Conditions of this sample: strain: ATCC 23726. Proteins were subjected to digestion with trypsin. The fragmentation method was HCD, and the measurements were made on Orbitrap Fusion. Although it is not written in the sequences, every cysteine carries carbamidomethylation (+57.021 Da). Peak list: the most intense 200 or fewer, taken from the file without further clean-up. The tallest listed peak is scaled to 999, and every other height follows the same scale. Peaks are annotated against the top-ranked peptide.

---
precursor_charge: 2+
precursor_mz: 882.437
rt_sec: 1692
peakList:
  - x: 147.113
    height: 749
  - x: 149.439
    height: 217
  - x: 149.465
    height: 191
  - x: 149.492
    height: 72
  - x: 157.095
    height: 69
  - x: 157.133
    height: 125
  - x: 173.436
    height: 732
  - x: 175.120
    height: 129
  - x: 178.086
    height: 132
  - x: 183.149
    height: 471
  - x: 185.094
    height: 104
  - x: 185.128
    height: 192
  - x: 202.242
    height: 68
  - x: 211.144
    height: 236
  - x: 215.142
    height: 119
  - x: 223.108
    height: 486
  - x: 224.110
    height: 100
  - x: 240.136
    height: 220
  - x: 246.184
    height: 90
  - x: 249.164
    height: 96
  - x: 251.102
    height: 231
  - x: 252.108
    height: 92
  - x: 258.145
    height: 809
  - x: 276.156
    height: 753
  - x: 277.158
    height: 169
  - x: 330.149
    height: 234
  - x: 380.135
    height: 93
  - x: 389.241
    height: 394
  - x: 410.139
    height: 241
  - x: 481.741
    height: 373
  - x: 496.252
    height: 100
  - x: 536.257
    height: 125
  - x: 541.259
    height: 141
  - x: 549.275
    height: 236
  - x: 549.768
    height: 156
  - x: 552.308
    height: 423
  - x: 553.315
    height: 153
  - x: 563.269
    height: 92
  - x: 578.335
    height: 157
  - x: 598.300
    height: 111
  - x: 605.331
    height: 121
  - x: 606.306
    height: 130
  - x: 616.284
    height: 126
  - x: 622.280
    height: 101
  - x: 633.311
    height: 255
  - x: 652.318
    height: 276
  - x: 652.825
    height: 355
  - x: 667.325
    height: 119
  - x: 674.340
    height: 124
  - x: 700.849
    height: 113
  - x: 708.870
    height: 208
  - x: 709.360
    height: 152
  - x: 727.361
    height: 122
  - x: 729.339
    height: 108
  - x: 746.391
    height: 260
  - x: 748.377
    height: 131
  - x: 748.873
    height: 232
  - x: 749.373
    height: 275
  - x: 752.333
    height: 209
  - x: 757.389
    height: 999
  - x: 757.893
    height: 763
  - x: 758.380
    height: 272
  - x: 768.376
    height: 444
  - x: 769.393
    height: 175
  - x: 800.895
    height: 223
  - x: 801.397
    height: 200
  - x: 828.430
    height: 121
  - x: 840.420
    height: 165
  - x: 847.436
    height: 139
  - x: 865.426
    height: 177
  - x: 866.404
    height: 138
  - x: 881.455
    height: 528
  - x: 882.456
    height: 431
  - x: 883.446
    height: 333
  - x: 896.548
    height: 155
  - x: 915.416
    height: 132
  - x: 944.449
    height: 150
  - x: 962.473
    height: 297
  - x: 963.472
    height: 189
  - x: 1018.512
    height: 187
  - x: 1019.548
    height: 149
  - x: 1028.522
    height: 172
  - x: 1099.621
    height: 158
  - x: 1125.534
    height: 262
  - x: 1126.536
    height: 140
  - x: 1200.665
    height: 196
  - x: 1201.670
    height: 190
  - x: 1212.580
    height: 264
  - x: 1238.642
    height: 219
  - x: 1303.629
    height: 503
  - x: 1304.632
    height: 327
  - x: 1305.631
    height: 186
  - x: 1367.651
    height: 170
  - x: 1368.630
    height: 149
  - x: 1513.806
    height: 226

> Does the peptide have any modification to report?
No, nothing to report.

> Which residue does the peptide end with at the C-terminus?
Lysine, symbol K.

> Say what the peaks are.
147.11  y1+ +K
276.16  y2+ +E
389.24  y3+ +L
552.31  y4+ +Y
667.33  y5+ +D
768.38  y6+ +T
1018.51  y8+ +HL
1303.63  y11+ +GNN
652.32  y11++
708.87  y12++ +L
757.39  y13++ +P
800.90  y14++ +S
251.10  b2+ +YS
549.28  b10++
1212.58  b11+ +D
258.15  y2-H2O+
748.38  y13-H2O++
748.87  y13-NH3++
330.15  b3-H2O+
223.11  a2+
183.15  PL-CO internal
211.14  PL internal
252.11  NH internal
496.25  PLGNN internal
633.31  PLGNNH internal
224.11  a2+ M+1
277.16  y2+ M+1
553.32  y4+ M+1
652.83  y11++ M+1
749.37  y13-NH3++ M+1
757.89  y13++ M+1
801.40  y14++ M+1
1304.63  y11+ M+1
1305.63  y11+ M+2

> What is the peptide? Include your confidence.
{"YSPLGNNHLTDYLEK": "high"}